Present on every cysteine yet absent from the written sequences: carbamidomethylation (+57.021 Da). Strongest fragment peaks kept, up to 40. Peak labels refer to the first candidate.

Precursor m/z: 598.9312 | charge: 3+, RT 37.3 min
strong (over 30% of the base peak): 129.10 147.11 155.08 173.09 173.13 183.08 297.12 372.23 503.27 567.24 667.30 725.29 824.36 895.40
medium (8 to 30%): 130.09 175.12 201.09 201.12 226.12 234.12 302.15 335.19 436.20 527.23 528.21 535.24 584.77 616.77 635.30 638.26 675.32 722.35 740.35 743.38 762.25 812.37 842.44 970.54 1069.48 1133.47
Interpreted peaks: 129.10: y1-18; 130.09: y1-17; 147.11: y1; 173.09: a2; 173.13: int. TV-28; 183.08: b2-18; 201.09: b2; 201.12: int. TV; 226.12: int. PQ; 297.12: b3-18; 372.23: y3; 503.27: y4; 535.24: y10-64^2; 567.24: y10^2; 584.77: y11-64^2; 616.77: y11^2; 635.30: y12-64^2; 638.26: b12-17^2; 667.30: y12^2; 675.32: y6; 812.37: y7; 1069.48: y10-64; 1133.47: y10
Top hit: EANFTVSSM[+15.9949]HGDMPQK
Chance of being right: 99%
PTMs: oxidation on M9
Monoisotopic mass: 1793.7713 Da
Precursor error: +0.3 ppm
Share of listed intensity explained: 61%
Backbone bonds with an ion: 9 of 15
Observed mass: 1793.772 Da
Probable second peptide in the scan: ADRETVAVKPTENNEEEFTSK [z=4] - 335.19: y3; 740.35: y6; 743.38: b7; 842.44: b8; 970.54: b9

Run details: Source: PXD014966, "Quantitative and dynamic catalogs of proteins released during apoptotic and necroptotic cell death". In terms of species, the sample is from Homo sapiens. Recorded for this sample: time: 7 h; method: label-free. The digestion used trypsin. The peptide ions were fragmented by HCD.